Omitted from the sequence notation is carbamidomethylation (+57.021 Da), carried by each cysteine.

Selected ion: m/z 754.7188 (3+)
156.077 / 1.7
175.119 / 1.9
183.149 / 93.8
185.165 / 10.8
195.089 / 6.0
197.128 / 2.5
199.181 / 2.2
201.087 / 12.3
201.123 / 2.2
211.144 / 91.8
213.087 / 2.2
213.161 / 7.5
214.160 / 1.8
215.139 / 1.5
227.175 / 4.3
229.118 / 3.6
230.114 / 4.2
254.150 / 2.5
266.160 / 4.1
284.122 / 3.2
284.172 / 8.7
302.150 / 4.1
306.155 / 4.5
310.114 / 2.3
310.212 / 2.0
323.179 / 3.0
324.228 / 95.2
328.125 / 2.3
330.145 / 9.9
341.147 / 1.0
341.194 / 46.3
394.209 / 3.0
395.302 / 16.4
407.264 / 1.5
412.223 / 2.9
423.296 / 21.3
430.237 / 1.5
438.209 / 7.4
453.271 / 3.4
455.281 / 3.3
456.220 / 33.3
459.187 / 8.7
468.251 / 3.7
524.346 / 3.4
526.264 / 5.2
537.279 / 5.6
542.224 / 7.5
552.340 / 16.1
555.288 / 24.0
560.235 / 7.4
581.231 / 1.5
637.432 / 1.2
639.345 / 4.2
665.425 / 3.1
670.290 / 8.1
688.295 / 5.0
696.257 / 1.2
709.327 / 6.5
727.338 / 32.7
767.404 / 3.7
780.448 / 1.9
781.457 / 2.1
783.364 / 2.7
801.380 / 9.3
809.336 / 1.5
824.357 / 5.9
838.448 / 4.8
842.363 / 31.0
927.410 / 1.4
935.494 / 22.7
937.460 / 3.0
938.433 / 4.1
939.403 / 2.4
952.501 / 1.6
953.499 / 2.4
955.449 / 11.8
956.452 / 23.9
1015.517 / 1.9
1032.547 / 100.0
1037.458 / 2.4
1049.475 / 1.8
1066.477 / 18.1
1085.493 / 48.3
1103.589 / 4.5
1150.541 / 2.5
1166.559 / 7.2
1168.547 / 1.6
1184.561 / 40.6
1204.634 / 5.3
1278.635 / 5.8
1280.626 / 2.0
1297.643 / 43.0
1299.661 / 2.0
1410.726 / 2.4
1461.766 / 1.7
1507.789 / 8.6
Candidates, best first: {"(pyro)-QFAETQISGLTAPPAQLSYTR": "high, 99%"}
Modified residues: cyclisation to pyroglutamate on the N-terminus
Elemental formula: C101H156N26O33
Error: +0.8 ppm
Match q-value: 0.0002
Precursor neutral mass: 2261.135 Da
Ion assignments: 175.119 y1; 302.150 a3; 330.145 b3; 394.209 internal PPAQ; 459.187 b4; 468.251 y8²⁺; 526.264 y4; 542.224 b5-H2O; 560.235 b5; 639.345 y5; 670.290 b6-H2O; 688.295 b6; 767.404 y6; 783.364 b7-H2O; 801.380 b7; 838.448 y7; 935.494 y8; 1015.517 y9-NH3; 1032.547 y9; 1103.589 y10; 1204.634 y11; 1461.766 y14

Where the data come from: The sample was sourced from Verticillium dahliae JR2. Recorded for this sample: strain: JR2; material: mycelium; medium: potato dextrose medium; time: 5 days growth; extract: GFP-Trap pull-down eluate. Protein cleavage by trypsin. Which instrument? Q Exactive HF. Peaks come from MaxQuant's processed lists, in which most multiply charged fragments are given as 1+.